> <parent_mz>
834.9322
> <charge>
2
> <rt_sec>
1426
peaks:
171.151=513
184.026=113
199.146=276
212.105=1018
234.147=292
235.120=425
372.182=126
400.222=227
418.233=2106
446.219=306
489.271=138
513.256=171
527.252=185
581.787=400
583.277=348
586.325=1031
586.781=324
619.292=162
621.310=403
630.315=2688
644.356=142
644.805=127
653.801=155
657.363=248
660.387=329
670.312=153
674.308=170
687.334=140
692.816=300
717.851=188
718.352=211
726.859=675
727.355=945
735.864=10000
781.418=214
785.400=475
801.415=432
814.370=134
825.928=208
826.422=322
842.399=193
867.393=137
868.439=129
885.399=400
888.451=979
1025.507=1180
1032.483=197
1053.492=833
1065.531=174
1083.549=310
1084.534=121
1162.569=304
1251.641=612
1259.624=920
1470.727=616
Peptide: VVPNPHHSGSAPAPSSK [0.99]
Modified residues: none
Elemental formula: C72H113N23O23
Precursor error: +7.1 ppm
Bond coverage: 13 of 16
Protein: H2.0-like homeobox protein (HLX, Q14774)
Order not fixed by the main ion series: G9-S10, P14-S15, S16-K17
Annotated peaks: a2 171.151, b2 199.146, internal PN 212.105, y2 234.147, internal PH 235.120, internal PHH 372.182, y4-18 400.222, y4 418.233, internal PNPH 446.219, y5 489.271, y11(2+) 513.256, y12(2+) 581.787, internal PNPHH 583.277, y6 586.325, y13-18(2+) 621.310, y13(2+) 630.315, b6 644.356, y7 657.363, internal PNPHHS 670.312, y14(2+) 687.334, y15-18(2+) 726.859, y15-18(2+) 13C 727.355, y15(2+) 735.864, b7 781.418, y16(2+) 785.400, y9 801.415, parent-18(2+) 825.928, parent-17(2+) 826.422, b8 868.439, y10 888.451, y11 1025.507, b11-18 1065.531, b11 1083.549, y12 1162.569, b13 1251.641, y13 1259.624, y15 1470.727

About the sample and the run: Material from Homo sapiens was analysed. The sample was digested using trypsin. Fragmented by HCD.